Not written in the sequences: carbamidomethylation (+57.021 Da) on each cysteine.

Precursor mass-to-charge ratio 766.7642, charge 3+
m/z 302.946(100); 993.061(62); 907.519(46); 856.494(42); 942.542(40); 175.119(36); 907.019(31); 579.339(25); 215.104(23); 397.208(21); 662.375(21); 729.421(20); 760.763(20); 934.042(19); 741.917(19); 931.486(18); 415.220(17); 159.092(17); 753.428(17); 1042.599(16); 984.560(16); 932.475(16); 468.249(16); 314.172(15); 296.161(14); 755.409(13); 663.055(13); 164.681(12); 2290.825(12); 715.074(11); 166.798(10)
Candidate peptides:
#1 (ac)-ATVTATTKVPEIRDVTRIER, good
Molecular formula: C98H172N30O33
Calculated mass: 2297.2703 Da
Cleavages seen: 8 of 19
Source protein: RuvB-like 2 (RUVBL2, Q9Y230)
Residues: 2-21
Taxon: Homo sapiens
Observed mass: 2297.271 Da
Annotated peaks:
ion	m/z
y1 +R	175.119
y9²⁺	579.339
y12²⁺ +VPE	741.917
y14²⁺ +TK	856.494
y15²⁺ +T	907.019
y16²⁺ +A	942.542
y17²⁺ +T	993.061
y17³⁺	662.375
y18²⁺ +V	1042.599
b2 +(ac)-AT	215.104
b3 +V	314.172
b4 +T	415.220
y17-NH3²⁺	984.560
b3-H2O	296.161
b4-H2O	397.208
b5-H2O	468.249
prec-H2O³⁺	760.763
y15²⁺+i	907.519

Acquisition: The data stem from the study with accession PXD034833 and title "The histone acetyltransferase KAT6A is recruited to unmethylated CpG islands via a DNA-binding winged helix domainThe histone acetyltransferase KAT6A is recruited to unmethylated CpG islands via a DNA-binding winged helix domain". The analysed material came from Homo sapiens. Experimental condition: strain: HEK293; material: cells; extract: FLAG immunoprecipitation. Peptides were produced with trypsin as the protease. Acquired on Q Exactive HF with HCD.